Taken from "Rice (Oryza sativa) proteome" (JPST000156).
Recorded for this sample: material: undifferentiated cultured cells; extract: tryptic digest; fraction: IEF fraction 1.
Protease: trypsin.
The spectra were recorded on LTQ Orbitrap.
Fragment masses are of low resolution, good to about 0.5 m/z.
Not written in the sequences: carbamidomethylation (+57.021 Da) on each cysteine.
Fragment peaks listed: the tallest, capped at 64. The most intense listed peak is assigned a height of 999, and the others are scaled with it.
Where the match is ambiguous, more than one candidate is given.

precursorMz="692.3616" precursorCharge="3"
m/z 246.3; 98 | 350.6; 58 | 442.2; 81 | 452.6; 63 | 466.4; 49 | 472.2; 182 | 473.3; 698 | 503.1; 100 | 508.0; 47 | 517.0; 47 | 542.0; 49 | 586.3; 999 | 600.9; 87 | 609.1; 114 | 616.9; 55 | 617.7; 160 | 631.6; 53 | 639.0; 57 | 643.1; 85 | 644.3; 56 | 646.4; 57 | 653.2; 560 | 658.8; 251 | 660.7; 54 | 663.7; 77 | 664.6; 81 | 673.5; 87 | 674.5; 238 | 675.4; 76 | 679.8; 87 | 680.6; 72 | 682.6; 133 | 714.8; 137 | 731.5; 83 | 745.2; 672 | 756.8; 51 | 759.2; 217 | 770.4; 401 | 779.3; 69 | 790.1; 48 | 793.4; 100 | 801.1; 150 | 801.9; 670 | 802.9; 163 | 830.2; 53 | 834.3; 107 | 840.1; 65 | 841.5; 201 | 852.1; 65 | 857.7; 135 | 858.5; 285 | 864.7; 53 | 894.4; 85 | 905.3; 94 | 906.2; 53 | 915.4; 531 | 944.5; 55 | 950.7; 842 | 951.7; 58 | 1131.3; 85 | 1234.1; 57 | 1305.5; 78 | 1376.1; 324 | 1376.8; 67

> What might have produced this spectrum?
ADADVSSLVDNFAALINIAR
Confidence in the match: 99%

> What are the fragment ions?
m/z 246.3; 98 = unassigned | 350.6; 58 = unassigned | 442.2; 81 = unassigned | 452.6; 63 = unassigned | 466.4; 49 = unassigned | 472.2; 182 = b5 | 473.3; 698 = y4 | 503.1; 100 = unassigned | 508.0; 47 = unassigned | 517.0; 47 = unassigned | 542.0; 49 = unassigned | 586.3; 999 = y5 | 600.9; 87 = unassigned | 609.1; 114 = unassigned | 616.9; 55 = unassigned | 617.7; 160 = b12(2+) | 631.6; 53 = unassigned | 639.0; 57 = unassigned | 643.1; 85 = unassigned | 644.3; 56 = unassigned | 646.4; 57 = unassigned | 653.2; 560 = b13(2+) | 658.8; 251 = y12(2+) | 660.7; 54 = unassigned | 663.7; 77 = unassigned | 664.6; 81 = unassigned | 673.5; 87 = unassigned | 674.5; 238 = unassigned | 675.4; 76 = unassigned | 679.8; 87 = b14-H2O(2+) | 680.6; 72 = unassigned | 682.6; 133 = unassigned | 714.8; 137 = unassigned | 731.5; 83 = unassigned | 745.2; 672 = b15(2+) | 756.8; 51 = unassigned | 759.2; 217 = y14(2+) or b8 | 770.4; 401 = y7 | 779.3; 69 = unassigned | 790.1; 48 = unassigned | 793.4; 100 = unassigned | 801.1; 150 = unassigned | 801.9; 670 = b16(2+) | 802.9; 163 = unassigned | 830.2; 53 = unassigned | 834.3; 107 = unassigned | 840.1; 65 = unassigned | 841.5; 201 = y8 | 852.1; 65 = y16(2+) | 857.7; 135 = unassigned | 858.5; 285 = unassigned | 864.7; 53 = unassigned | 894.4; 85 = unassigned | 905.3; 94 = unassigned | 906.2; 53 = unassigned | 915.4; 531 = b18(2+) | 944.5; 55 = unassigned | 950.7; 842 = b19(2+) | 951.7; 58 = unassigned | 1131.3; 85 = unassigned | 1234.1; 57 = unassigned | 1305.5; 78 = b13 | 1376.1; 324 = unassigned | 1376.8; 67 = unassigned

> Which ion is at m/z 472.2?
m/z: 472.2 | Ion: b5 | Description: the first 5 residues (ADADV), charge 1+

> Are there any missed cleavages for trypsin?
Missed cleavages: none.

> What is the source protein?
Os08g0480500 protein (Os08g0480500, Q0J4Z2), residues 60 to 79 (other genes whose proteins hold it: 1).